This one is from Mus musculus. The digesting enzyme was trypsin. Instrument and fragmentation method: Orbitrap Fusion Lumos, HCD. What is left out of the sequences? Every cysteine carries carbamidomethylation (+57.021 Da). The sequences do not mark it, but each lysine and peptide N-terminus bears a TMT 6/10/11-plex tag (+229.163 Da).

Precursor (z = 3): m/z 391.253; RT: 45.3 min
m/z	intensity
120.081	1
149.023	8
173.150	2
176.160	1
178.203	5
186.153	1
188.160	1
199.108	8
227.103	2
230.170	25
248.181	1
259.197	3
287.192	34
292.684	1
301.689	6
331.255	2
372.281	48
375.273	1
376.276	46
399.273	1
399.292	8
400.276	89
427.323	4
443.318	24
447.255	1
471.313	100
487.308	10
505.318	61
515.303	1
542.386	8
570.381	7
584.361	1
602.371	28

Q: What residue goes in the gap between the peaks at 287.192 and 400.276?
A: The spacing of 113.084 matches leucine or isoleucine (L/I), whose residue mass is 113.084.

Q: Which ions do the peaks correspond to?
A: y1 = 376.276, y2 = 505.318, y3 = 602.371, y3++ = 301.689, b1 = 287.192, b2 = 400.276, b3 = 471.313, b4 = 570.381, y2-H2O = 487.308, y3-H2O = 584.361, y3-H2O++ = 292.684, a1 = 259.197, a2 = 372.281, a3 = 443.318, a4 = 542.386, PE-CO internal = 199.108, PE internal = 227.103, intact tag = 230.170

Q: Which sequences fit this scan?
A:
1) GIAVPEK, 0.98

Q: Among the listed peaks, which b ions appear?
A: b1, b2, b3 and b4.

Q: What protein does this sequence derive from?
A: Serine--tRNA ligase, cytoplasmic (Sars1, P26638), residues 449 to 455.

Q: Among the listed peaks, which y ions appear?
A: y1, y2 and y3.

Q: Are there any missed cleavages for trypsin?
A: None present.